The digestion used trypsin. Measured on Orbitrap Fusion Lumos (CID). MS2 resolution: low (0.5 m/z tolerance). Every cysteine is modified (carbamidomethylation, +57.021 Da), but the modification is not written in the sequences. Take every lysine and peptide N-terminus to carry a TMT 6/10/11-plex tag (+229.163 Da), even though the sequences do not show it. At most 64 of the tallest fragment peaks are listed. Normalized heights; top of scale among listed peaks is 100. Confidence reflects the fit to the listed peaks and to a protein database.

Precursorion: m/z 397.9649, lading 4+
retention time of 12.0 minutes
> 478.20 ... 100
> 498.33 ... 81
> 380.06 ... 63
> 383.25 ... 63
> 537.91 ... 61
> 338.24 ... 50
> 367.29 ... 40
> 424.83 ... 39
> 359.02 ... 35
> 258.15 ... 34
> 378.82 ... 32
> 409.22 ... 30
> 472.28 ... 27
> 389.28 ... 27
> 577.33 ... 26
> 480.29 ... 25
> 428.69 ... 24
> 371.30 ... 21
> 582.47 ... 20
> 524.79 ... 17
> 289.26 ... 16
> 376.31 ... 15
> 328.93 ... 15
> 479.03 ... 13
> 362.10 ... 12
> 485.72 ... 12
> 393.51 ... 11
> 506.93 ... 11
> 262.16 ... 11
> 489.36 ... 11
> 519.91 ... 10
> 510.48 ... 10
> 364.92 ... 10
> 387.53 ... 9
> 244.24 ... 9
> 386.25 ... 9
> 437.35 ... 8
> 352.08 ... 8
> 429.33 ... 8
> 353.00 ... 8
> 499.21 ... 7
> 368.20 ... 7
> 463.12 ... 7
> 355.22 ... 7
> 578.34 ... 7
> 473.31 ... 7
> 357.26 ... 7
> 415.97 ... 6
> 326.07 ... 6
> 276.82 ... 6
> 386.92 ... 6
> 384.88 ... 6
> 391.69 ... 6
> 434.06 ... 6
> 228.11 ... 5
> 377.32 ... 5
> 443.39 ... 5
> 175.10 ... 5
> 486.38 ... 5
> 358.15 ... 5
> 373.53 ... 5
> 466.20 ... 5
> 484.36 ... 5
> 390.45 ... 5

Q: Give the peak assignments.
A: y(1) at 175.10; b(2)^2 at 258.15; y(2) at 262.16; y(5)^2 at 289.26; b(6)^3 at 338.24; y(9)^3 or b(1) at 359.02; y(6)^2 at 367.29; b(4)^2 at 371.30; y(3) at 409.22; y(7)^2 at 424.83; b(5)^2 at 428.69; y(4) at 480.29; y(8)^2 at 489.36; b(6)^2 at 506.93; y(9)^2 at 537.91; y(5) at 577.33; y(5)+i at 578.34

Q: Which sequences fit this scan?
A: ERPEDRPAFSR
Reliability: confident, 99%
Could also be: none found

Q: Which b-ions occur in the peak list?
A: b2, b4, b5 and b6.

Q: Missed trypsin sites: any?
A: None present.